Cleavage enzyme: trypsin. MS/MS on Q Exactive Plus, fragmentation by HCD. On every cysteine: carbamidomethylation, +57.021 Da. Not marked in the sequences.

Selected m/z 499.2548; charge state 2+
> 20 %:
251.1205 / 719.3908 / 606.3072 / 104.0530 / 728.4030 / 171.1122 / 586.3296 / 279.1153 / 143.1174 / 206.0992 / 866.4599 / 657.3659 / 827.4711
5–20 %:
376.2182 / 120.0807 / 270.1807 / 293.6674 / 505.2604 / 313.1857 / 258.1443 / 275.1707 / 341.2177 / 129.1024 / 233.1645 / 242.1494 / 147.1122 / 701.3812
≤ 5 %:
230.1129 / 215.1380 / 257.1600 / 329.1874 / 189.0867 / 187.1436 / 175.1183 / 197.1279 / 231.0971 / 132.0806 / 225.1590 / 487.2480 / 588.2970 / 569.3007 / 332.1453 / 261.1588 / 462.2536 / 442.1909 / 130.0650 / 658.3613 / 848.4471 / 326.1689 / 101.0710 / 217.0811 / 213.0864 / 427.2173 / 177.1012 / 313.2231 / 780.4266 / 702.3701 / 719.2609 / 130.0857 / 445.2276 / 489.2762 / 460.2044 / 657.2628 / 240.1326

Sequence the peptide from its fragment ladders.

Converting the precursor at m/z 499.2548 (2+) to neutral mass gives 996.495 Da.

For the y series, read from the C-terminus and start from water plus a proton (19.018):
y1 147.1122: +128.0944 = K
y2 275.1707: +128.0585 = Q
y3 376.2182: +101.0475 = T
y4 505.2604: +129.0422 = E
y5 606.3072: +101.0468 = T
y6 719.3908: +113.0836 = L/I
y7 866.4599: +147.0691 = F
From the last y ion to the whole peptide (MH+): 131.04 = M

The peptide comes out as MFITETQK, calculated mass 996.495 Da. Telling L from I takes more than these masses.

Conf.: 99%
Marked peaks:
m/z 147.1122: y1
m/z 275.1707: y2
m/z 376.2182: y3
m/z 505.2604: y4
m/z 606.3072: y5
m/z 719.3908: y6
m/z 866.4599: y7
m/z 279.1153: b2
m/z 129.1024: y1-H2O
m/z 130.0857: y1-NH3
m/z 257.1600: y2-H2O
m/z 258.1443: y2-NH3
m/z 487.2480: y4-H2O
m/z 588.2970: y5-H2O
m/z 701.3812: y6-H2O
m/z 702.3701: y6-NH3
m/z 848.4471: y7-H2O
m/z 251.1205: a2
m/z 187.1436: internal IT-CO
m/z 197.1279: internal IT-H2O
m/z 213.0864: internal TE-H2O
m/z 215.1380: internal IT
m/z 230.1129: internal TQ
m/z 231.0971: internal TE
m/z 233.1645: internal FI-CO
m/z 261.1588: internal FI
m/z 332.1453: internal TET
m/z 445.2276: internal ITET
m/z 460.2044: internal TETQ
m/z 101.0710: imm. Q
m/z 104.0530: imm. M
m/z 120.0807: imm. F
Looks chimeric with: AVVAAPSNLR, 2+, precursor 499.29. Ions: b2 171.1122, y1 175.1183, b3 270.1807, b4 341.2177, y4 489.2762, y5 586.3296, y6 657.3659, y7 728.4030, y8 827.4711